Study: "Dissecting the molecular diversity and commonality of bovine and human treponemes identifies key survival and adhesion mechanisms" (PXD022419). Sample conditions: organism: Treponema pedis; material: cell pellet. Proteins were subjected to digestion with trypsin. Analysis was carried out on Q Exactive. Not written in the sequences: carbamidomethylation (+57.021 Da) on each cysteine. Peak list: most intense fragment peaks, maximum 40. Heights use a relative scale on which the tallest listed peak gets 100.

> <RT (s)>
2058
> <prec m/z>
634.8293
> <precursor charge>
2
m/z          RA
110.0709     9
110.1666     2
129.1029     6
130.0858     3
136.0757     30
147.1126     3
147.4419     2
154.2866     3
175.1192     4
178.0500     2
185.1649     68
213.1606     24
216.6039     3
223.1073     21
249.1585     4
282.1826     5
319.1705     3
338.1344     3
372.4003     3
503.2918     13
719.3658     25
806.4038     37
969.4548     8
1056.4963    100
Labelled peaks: 175.1192 y(1); 319.1705 y(3); 503.2918 y(5); 719.3658 y(7); 806.4038 y(8); 969.4548 y(9); 1056.4963 y(10); 213.1606 b(2); 282.1826 b(3)-H2O; 185.1649 a(2); 338.1344 int SYS; 136.0757 imm Y
Call: LVSYSSELAGSR [0.99]
Modified residues: none | Chemical formula: C54H89N15O20 | Matched intensity: 84% | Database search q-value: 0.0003 | Measured neutral mass: 1267.644 Da | Order not fixed by the main ion series: L1-V2, S6-E7, L8-A9, G10-S11